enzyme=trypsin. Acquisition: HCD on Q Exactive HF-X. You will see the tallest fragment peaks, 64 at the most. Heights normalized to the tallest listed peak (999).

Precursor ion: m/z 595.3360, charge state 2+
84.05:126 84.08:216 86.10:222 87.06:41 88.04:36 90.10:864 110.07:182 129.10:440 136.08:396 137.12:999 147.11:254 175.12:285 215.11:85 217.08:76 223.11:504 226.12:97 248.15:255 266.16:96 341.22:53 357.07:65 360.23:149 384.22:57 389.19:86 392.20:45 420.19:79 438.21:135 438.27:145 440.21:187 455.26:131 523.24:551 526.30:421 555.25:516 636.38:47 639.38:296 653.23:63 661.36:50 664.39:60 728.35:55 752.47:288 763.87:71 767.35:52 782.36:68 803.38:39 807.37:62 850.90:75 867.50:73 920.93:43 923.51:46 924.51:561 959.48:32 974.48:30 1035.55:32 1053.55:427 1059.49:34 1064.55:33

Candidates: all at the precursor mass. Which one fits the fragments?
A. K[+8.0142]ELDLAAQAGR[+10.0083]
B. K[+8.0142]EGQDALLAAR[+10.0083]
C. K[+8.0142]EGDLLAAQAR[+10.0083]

C - K[+8.0142]EGDLLAAQAR[+10.0083]. The matched b and y ions number 3 for A, 4 for B and 10 for C.

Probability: 99%
Assigned peaks:
84.05 → imm. E-H2O
86.10 → imm. L/I
88.04 → imm. D
248.15 → b2-H2O
266.16 → b2
384.22 → y3
438.21 → b4
455.26 → y4
526.30 → y5
639.38 → y6
752.47 → y7
867.50 → y8
924.51 → y9
1035.55 → y10-H2O
1053.55 → y10